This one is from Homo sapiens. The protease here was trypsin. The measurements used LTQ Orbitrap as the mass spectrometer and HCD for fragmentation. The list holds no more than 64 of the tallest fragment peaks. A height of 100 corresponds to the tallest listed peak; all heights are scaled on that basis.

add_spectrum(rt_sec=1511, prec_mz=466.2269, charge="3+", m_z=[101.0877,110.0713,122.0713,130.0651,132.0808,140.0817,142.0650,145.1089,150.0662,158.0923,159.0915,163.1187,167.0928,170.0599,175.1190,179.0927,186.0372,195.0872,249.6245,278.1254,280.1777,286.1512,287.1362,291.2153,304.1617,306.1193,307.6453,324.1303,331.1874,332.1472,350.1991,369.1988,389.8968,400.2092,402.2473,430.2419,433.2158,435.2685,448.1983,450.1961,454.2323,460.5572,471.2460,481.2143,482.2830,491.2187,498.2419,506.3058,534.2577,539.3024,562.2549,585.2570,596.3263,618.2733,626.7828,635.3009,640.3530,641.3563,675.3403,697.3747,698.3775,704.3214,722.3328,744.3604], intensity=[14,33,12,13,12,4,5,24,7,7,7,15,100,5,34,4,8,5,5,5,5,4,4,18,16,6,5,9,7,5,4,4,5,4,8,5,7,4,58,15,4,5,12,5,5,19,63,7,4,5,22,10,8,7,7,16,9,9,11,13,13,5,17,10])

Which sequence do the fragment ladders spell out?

Neutral precursor mass: 1395.659 Da, from m/z 466.2269 at charge 3+.

From the C-terminus, the y series, with water plus one proton (19.018) as its origin:
y1 175.1190: +156.1012 = R
y2 304.1617: +129.0427 = E
y3 498.2419: +194.0802 = H(+57.02)
y4 635.3009: +137.0590 = H
y5 722.3328: +87.0319 = S
Difference between MH+ and the last y ion: 674.33 = a stretch that the mass alone does not identify

The b ladder begins at 1.007 (a proton) and is read from the N-terminus:
b1 331.1874: +330.1801 = W with the terminal +144.10
b2 491.2187: +160.0313 = C(+57.02)
b3 562.2549: +71.0362 = A
b4 675.3403: +113.0854 = L/I

(itraq4)-WC(cam)ALSHH(cam)ER is the matched peptide, and its calculated mass is 1395.659 Da. Telling L from I takes more than these masses.

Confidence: 0.90
Marked peaks: Imm-H 110.07, whole tag 145.11, y1-17 158.09, Imm-W 159.09, y1 175.12, y3^2 249.62, y2-18 286.15, y2-17 287.14, y2 304.16, b1 331.19, y3-17 481.21, b2 491.22, y3 498.24, a3 534.26, b3 562.25, y4-17 618.27, y4 635.30, b4 675.34, y5-18 704.32, y5 722.33, b5-18 744.36